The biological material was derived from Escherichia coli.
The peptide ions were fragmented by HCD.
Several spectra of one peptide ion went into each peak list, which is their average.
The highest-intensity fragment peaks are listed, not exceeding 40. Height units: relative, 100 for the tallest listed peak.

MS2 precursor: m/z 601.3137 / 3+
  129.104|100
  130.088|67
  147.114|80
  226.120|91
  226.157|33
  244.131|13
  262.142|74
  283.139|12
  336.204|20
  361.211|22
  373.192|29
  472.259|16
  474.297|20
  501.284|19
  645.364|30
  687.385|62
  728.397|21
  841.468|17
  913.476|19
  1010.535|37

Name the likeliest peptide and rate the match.
  KPQFVSPGQM[+57.0215]GNIVDK, probability 99%

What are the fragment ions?
129.10 y1-H2O, 130.09 y1-NH3, 147.11 y1, 226.12 internal PQ, 226.16 b2, 244.13 y2-H2O, 262.14 y2, 283.14 internal PGQ, 336.20 b3-H2O, 361.21 y3, 373.19 internal PQF, 472.26 internal PQFV, 474.30 y4, 501.28 b4, 645.36 y6, 687.39 b6, 841.47 b8

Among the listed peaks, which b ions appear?
b2, b4, b6 and b8.

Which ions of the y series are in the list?
y1, y2, y3, y4 and y6.

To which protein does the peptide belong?
2-dehydro-3-deoxyphosphooctonate aldolase (kdsA, P0A715), residues 139 to 154.